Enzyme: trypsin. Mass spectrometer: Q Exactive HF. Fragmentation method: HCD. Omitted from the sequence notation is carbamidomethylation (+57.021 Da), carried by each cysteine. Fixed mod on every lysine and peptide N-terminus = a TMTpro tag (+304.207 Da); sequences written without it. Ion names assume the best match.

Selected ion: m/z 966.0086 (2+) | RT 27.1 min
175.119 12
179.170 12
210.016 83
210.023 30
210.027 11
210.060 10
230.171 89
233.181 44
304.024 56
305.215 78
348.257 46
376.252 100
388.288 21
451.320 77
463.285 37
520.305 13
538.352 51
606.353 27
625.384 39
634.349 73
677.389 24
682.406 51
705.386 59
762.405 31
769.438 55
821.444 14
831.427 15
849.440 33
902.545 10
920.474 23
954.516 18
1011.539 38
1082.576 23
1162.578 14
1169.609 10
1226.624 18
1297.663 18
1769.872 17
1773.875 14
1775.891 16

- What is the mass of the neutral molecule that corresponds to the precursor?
  Take the m/z, subtract 1.00728, multiply what remains by 2, and you get 1930.003 Da.

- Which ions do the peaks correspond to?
  y(1) +K = 451.320 | y(2) +S = 538.352 | y(3) +S = 625.384 | y(4) +G = 682.406 | y(5) +S = 769.438 | y(7) +GQ = 954.516 | y(8) +G = 1011.539 | y(9) +A = 1082.576 | y(10) +S = 1169.609 | y(11) +G = 1226.624 | y(12) +A = 1297.663 | b(1) +A = 376.252 | b(2) +S = 463.285 | b(3) +G = 520.305 | b(4) +N = 634.349 | b(5) +A = 705.386 | b(6) +G = 762.405 | b(7) +S = 849.440 | b(8) +A = 920.474 | b(11) +GGQ = 1162.578 | b(7)-H2O = 831.427 | a(1) = 348.257 | a(4) = 606.353 | a(5) = 677.389 | a(7) = 821.444 | cleaved tag = 305.215

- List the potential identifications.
  ASGNAGSAGGQSGSSK 0.99

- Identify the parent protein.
  Polymeric immunoglobulin receptor (Pigr, P15083), residues 628 to 643.

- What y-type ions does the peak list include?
  y1, y2, y3, y4, y5, y7, y8, y9, y10, y11 and y12.